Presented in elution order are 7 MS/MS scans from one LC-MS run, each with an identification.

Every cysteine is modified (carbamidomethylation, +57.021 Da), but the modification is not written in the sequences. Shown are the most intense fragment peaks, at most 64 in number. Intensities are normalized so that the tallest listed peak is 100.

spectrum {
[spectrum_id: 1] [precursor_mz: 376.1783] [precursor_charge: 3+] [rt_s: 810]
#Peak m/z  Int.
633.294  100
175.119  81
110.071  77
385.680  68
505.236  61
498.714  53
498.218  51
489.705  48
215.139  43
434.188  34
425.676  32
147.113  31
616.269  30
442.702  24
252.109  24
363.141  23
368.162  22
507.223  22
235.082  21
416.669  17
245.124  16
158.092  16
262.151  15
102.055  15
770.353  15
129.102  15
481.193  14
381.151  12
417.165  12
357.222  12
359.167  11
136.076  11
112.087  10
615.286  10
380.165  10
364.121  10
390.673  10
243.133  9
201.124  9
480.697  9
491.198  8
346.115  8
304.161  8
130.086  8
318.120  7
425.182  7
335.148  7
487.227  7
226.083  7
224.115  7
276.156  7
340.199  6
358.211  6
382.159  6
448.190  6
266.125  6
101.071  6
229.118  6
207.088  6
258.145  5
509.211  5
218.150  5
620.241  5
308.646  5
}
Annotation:
ion	m/z
Imm-Q	101.07
Imm-E	102.06
Imm-H	110.07
Imm-R-NH3	112.09
y1-NH3	158.09
y1	175.12
a2	215.14
NH-CO internal	224.12
b2	243.13
y2-NH3	245.12
NH internal	252.11
y2	262.15
HQ internal	266.13
y3-NH3	359.17
ENH-H2O internal	363.14
NHQ internal	380.17
ENH internal	381.15
y6^2	385.68
y7-NH3^2	434.19
y7^2	442.70
y4-H2O	487.23
y8-H2O^2	498.22
y8-NH3^2	498.71
y4	505.24
y8^2	507.22
ENHQ internal	509.21
y5-H2O	615.29
y5-NH3	616.27
y5	633.29
y6	770.35
Sequence: LENHQENSR (confidence 99%)

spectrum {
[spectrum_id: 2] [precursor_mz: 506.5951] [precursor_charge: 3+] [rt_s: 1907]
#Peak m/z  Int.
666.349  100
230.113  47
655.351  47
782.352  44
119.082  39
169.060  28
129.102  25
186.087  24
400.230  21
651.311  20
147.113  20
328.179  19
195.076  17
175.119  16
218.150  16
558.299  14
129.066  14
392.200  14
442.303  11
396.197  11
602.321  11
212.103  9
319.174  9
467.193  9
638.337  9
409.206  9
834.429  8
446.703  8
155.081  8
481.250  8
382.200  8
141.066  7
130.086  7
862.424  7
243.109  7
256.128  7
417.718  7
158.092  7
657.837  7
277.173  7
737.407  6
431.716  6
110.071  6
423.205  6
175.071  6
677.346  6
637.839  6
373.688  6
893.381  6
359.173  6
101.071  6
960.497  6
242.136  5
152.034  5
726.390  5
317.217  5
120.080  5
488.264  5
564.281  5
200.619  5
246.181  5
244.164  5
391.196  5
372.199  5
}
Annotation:
ion	m/z
Imm-Q	101.07
Imm-H	110.07
GA internal	129.07
PG internal	155.08
a2	158.09
b2-NH3	169.06
y1	175.12
b2	186.09
y4^2	200.62
y5-H2O^2	242.14
b3	243.11
PGT internal	256.13
y7-H2O^2	319.17
y7^2	328.18
GASR internal	372.20
b8^2	396.20
y4	400.23
b9-NH3^2	423.21
b9^2	431.72
y6	558.30
y12^2	602.32
y13^2	637.84
y13^2+i	638.34
y7	655.35
y14-NH3^2	657.84
y14^2	666.35
y8	726.39
a9	834.43
b9	862.42
y10	960.50
Sequence: GQGASRPHAPGTPAGR as its M+1 isotope (confidence 90%)

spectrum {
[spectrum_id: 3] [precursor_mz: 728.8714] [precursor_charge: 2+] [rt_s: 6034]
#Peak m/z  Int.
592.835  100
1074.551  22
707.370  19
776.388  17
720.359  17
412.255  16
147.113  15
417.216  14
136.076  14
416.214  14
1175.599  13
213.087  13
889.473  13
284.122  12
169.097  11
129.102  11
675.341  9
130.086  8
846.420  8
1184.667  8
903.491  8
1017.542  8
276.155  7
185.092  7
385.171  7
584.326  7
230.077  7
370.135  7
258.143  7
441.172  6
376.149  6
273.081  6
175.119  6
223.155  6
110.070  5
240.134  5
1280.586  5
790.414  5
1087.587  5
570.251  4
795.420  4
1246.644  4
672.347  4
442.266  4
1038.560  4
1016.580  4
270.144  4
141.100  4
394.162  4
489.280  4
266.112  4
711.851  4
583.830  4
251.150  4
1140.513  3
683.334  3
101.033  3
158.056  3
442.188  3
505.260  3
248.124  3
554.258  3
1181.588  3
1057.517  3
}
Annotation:
ion	m/z
b1	101.03
y1-H2O	129.10
y1-NH3	130.09
y1	147.11
b2	158.06
y2-H2O	258.14
b3	273.08
y2	276.16
DPA internal	284.12
b4	370.14
b5	441.17
y4	505.26
b6	554.26
y10-H2O^2	583.83
y10-NH3^2	584.33
y10^2	592.84
precursor-NH3^2	720.36
y6	790.41
y7	903.49
y8	1016.58
b11	1181.59
y10	1184.67
Sequence: (+43.01)-GGDPALIRETQEK (confidence 99%)

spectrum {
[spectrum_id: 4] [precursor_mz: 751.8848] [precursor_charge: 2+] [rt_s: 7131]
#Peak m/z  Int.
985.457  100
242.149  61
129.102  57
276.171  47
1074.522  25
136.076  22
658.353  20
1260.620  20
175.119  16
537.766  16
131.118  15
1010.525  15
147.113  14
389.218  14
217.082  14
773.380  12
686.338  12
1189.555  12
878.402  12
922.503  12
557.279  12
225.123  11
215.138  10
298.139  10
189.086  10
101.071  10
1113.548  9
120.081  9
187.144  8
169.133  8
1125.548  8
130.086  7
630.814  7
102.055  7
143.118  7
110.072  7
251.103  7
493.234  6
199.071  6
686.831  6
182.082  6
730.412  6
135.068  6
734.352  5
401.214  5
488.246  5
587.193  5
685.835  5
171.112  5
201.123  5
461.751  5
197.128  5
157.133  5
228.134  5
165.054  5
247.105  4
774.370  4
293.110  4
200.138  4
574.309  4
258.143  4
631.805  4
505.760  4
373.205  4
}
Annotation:
ion	m/z
Imm-Q	101.07
Imm-E	102.06
Imm-F	120.08
GI-CO internal	143.12
GI internal	171.11
y1	175.12
IS internal	201.12
b2-NH3	225.12
b2	242.15
GIS internal	258.14
FK internal	276.17
b3	389.22
y3	401.21
y4	488.25
y9^2	493.23
y10^2	557.28
y11^2	630.81
y6	658.35
y12-H2O^2	685.84
y12-H2O^2+i	686.34
y7	773.38
y9	985.46
y10	1113.55
y11	1260.62
Sequence: IQFKPDDGISPER as its M+1 isotope (confidence 90%)

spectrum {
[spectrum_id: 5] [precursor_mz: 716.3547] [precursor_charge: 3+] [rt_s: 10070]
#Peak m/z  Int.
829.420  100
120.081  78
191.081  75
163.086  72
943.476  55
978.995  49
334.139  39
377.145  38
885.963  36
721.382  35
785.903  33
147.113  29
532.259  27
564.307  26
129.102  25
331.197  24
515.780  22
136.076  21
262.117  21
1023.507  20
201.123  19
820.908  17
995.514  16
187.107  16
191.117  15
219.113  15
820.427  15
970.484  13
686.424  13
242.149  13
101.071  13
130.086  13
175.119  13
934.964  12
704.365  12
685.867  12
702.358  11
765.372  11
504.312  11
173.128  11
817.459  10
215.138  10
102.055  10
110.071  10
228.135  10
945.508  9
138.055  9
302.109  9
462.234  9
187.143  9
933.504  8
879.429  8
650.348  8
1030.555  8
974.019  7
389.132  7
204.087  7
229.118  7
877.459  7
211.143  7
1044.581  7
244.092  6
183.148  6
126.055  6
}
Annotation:
ion	m/z
Imm-Q	101.07
Imm-E	102.06
Imm-F	120.08
y1-H2O	129.10
y1-NH3	130.09
y1	147.11
a1	163.09
b1	191.08
y2-NH3	201.12
DL internal	229.12
b2	262.12
b3	377.15
y11^2	650.35
y12^2	685.87
y6	686.42
y13^2	721.38
y14^2	785.90
y15-NH3^2	820.91
y15^2	829.42
y16^2	885.96
y17-NH3^2	934.96
y17^2	943.48
y18-NH3^2	970.48
y18^2	979.00
Sequence: (+43.01)-FADLSEAANRNNDALRQAK (confidence 99%)

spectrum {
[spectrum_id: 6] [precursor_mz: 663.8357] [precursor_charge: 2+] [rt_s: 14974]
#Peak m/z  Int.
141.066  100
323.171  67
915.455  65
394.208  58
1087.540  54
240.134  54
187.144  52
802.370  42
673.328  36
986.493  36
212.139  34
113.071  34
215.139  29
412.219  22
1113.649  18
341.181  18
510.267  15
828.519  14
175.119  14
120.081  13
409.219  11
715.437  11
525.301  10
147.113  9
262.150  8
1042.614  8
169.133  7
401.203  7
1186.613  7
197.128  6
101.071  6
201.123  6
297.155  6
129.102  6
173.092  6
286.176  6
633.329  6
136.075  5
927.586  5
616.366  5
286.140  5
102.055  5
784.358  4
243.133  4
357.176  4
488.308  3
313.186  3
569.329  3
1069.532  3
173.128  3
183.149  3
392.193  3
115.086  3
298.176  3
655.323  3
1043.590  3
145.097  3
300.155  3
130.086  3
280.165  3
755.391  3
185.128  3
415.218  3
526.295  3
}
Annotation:
ion	m/z
Imm-E	102.06
a1	113.07
Imm-F	120.08
Imm-Y	136.08
b1	141.07
TA-CO internal	145.10
TA internal	173.09
VT-CO internal	173.13
y1	175.12
AL internal	185.13
VT internal	201.12
a2	212.14
LE-CO internal	215.14
b2	240.13
LE internal	243.13
y2	262.15
TAL internal	286.18
a3	313.19
b3-H2O	323.17
b3	341.18
y3-NH3	392.19
b4-H2O	394.21
y3	409.22
b4	412.22
TALE internal	415.22
y4	510.27
b5	525.30
precursor-NH3^2	655.32
y5	673.33
y6-H2O	784.36
y6	802.37
y7	915.46
y8	986.49
y9-H2O	1069.53
y9	1087.54
y10	1186.61
Sequence: (+43.01)-PVTALEYTFSR (confidence 99%)

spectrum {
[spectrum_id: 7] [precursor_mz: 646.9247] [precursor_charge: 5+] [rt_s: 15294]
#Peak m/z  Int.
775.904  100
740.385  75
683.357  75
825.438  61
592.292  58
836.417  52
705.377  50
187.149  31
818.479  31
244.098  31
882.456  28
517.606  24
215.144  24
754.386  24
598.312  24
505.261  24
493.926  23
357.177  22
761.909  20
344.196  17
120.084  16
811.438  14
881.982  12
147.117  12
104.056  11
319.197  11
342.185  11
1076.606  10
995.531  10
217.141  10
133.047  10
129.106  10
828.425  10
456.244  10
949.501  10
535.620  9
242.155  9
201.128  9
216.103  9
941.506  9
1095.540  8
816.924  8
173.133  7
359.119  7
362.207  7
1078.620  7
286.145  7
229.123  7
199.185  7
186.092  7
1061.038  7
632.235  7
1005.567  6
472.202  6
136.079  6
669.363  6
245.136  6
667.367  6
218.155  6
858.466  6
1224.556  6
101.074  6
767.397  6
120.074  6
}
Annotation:
ion	m/z
y3	319.20
LDGA internal	357.18
DGAD internal	359.12
b14^3	493.93
y5	505.26
b15^3	517.61
y6	592.29
b11^2	598.31
y7	705.38
b14^2	740.39
b15-NH3^2	767.40
b15^2	775.90
b16-NH3^2	816.92
b16^2	825.44
y8	836.42
b17^2	881.98
y9	949.50
b21^2	1061.04
y11	1224.56
Sequence: KPRPTRAEGSDVANAVLDGADCIMLSGETAK as its M+1 isotope (confidence 90%)

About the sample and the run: The analysed material came from Homo sapiens. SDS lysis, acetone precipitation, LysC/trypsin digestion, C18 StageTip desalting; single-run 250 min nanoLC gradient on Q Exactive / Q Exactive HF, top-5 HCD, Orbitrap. Recorded for this sample: material: cell line; strain: TYKNUCP. The enzyme used for digestion was trypsin. Frag. method: HCD.